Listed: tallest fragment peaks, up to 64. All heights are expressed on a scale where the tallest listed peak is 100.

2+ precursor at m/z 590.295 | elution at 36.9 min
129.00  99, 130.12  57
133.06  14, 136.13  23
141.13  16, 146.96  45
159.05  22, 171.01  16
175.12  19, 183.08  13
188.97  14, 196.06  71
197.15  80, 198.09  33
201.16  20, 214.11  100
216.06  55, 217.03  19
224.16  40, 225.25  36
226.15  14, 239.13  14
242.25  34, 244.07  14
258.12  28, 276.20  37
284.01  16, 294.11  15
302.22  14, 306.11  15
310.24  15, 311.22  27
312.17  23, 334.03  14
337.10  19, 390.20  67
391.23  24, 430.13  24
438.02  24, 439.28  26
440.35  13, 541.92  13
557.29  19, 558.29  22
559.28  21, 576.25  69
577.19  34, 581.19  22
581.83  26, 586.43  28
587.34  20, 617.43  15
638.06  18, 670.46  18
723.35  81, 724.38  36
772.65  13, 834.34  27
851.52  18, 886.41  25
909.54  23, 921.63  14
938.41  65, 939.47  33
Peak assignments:
| m/z | ion |
|---|---|
| 146.96 | y(1) |
| 276.20 | y(2) |
| 390.20 | y(3) |
| 576.25 | y(4) |
| 723.35 | y(5) |
| 851.52 | y(6) |
| 938.41 | y(7) |
| 242.25 | b(2) |
| 129.00 | y(1)-H2O |
| 258.12 | y(2)-H2O |
| 558.29 | y(4)-H2O |
| 834.34 | y(6)-NH3 |
| 224.16 | b(2)-H2O |
| 311.22 | b(3)-H2O |
| 439.28 | b(4)-H2O |
| 886.41 | b(7)-H2O |
| 214.11 | a(2) |
| 581.19 | prec-H2O²⁺ |
| 159.05 | imm W |
| 391.23 | y(3) M+1 |
| 577.19 | y(4) M+1 |
| 724.38 | y(5) M+1 |
| 939.47 | y(7) M+1 |
Sequence: QLSQFWNEK
Estimated confidence: 99%
Modified residues: none | Bond coverage: 7 of 8 | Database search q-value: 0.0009

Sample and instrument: Species: Sus scrofa domesticus. The peptides result from digestion with trypsin. Fragmentation: HCD; instrument: Orbitrap Fusion. The fragment scans are low resolution (about ±0.5 m/z).